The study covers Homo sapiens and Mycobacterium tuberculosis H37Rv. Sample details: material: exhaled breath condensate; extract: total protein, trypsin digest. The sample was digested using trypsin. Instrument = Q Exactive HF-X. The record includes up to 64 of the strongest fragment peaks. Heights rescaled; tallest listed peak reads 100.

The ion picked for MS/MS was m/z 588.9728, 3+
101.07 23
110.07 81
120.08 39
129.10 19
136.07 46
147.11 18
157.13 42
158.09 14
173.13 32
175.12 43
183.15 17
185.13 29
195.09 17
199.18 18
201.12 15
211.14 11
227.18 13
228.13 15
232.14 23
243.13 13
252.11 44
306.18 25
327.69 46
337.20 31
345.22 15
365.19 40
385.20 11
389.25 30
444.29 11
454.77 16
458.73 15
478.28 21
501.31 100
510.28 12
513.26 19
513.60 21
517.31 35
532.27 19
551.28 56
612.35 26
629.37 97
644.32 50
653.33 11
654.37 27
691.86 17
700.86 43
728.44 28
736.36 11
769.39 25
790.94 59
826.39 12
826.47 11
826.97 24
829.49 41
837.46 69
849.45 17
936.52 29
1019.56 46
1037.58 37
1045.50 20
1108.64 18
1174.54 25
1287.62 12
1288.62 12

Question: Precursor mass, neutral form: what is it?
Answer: 1763.897 Da, the result of (m/z minus 1.00728) times 3.

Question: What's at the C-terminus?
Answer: Arginine (R).

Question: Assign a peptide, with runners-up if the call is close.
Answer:
* IGGHLLEEFDHQLTR | confident, 99%

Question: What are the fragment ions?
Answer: 175.12 = y1; 389.25 = y3; 517.31 = y4; 654.37 = y5; 327.69 = y5^2+; 769.39 = y6; 385.20 = y6^2+; 458.73 = y7^2+; 1045.50 = y8; 1174.54 = y9; 1287.62 = y10; 644.32 = y10^2+; 700.86 = y11^2+; 513.26 = y12^3+; 532.27 = y13^3+; 551.28 = y14^3+; 228.13 = b3; 365.19 = b4; 478.28 = b5; 849.45 = b8; 158.09 = y1-17; 691.86 = y11-18^2+; 736.36 = b13-18^2+; 337.20 = a4; 252.11 = int(GGH); 101.07 = immonium Q; 110.07 = immonium H; 120.08 = immonium F; 513.60 = y12^3+ isotope; 1288.62 = y10 isotope
Further peaks fit a co-eluting peptide: LAGLRPNDVTVQGVLGR (3+), giving 185.13 = b2; 232.14 = y2; 345.22 = y3; 444.29 = y4; 501.31 = y5; 629.37 = y6; 728.44 = y7; 829.49 = y8; 837.46 = b8; 936.52 = b9; 1037.58 = b10